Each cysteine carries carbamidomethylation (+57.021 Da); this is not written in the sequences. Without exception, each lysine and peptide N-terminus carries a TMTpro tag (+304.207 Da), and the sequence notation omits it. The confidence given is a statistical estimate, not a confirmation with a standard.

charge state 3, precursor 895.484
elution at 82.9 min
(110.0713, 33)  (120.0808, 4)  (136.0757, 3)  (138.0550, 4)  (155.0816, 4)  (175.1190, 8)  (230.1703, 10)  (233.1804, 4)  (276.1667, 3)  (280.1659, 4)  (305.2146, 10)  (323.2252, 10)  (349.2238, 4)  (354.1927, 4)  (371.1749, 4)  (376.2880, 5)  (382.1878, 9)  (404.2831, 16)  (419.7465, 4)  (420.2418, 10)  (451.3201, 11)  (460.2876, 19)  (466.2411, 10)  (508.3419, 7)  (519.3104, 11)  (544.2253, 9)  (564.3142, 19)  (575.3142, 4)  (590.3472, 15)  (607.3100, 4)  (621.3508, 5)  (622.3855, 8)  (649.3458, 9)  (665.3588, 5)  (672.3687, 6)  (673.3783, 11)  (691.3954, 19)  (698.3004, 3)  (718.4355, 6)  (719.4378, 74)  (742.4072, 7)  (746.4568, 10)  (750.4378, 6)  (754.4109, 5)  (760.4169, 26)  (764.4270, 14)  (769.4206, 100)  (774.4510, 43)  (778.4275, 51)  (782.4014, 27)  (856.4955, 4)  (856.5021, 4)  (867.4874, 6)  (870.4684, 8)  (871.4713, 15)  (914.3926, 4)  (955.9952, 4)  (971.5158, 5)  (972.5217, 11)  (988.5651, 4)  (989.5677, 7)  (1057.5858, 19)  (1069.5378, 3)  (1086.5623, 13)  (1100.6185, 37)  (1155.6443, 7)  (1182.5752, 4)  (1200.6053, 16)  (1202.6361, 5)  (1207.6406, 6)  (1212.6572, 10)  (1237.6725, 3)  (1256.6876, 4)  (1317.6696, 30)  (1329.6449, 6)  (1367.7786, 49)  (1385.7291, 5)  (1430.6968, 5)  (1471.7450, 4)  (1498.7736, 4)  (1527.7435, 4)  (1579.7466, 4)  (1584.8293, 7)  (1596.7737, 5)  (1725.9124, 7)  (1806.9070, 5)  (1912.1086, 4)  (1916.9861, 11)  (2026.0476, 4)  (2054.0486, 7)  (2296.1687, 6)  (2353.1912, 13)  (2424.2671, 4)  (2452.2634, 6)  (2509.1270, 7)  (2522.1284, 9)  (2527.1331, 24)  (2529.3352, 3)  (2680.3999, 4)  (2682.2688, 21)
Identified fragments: y1 (451.32) | y2 (508.34) | y3 (622.39) | y4 (719.44) | y5 (856.50) | y7 (1100.62) | y10 (1367.78) | y15(2+) (956.00) | b1 (404.28) | b2 (564.31) | b4 (774.45) | b8 (1202.64) | b9 (1317.67) | b11 (1471.75) | b12 (1584.83) | y5-NH3(2+) (420.24) | a1 (376.29) | a4 (746.46) | internal CPL (371.17) | internal PFH (382.19) | internal PTTED (544.23) | internal PGLPFH (649.35) | H immonium (110.07) | F immonium (120.08) | whole tag (305.21)
Rank 1: VCPLPTTEDPGLPFHPNGK, probability 0.99
Explained intensity: 37%
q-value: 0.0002
Residues whose order the peaks leave open: P3-L4, P5-E8, P10-G11, P13-F14

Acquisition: The origin of the sample is Rattus norvegicus. Conditions of this sample: material: hippocampus; time: young adult (8 weeks old at start); tmt mix: ethanol gavage and water gavage rats; fraction: 6. Protease for the digest: trypsin. The measurements were made on Q Exactive HF.